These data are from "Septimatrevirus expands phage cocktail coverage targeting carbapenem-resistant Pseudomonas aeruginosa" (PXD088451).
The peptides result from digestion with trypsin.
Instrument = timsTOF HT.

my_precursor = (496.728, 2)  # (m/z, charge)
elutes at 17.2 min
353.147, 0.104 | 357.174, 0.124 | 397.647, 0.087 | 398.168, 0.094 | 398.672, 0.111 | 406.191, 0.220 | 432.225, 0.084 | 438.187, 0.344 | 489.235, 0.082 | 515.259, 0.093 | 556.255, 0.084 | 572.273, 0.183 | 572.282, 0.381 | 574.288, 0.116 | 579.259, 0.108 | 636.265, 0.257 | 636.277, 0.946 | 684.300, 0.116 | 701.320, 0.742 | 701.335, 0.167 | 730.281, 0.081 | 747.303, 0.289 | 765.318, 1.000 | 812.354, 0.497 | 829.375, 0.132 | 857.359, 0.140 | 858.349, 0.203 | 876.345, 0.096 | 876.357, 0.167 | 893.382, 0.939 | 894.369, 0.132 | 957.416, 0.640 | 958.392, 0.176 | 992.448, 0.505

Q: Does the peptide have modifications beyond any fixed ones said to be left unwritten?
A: Yes (oxidation on M5).

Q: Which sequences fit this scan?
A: VQEGM[+15.9949]QER
How sure: almost certain

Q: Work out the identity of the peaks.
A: 432.23 [y3+], 579.26 [y4+], 636.28 [y5+], 765.32 [y6+], 893.38 [y7+], 357.17 [b3+], 515.26 [y4-CH4SO+], 572.28 [y5-CH4SO+], 701.32 [y6-CH4SO+], 747.30 [y6-H2O+], 876.36 [y7-NH3+], 438.19 [y7-H2O++], 992.45 [precursor+]

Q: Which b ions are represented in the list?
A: b3.

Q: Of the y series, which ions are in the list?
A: y3, y4, y5, y6 and y7.

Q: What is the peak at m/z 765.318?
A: m/z 765.318 is due to y6+, that is, the last 6 residues (EGMQER), charge 1+.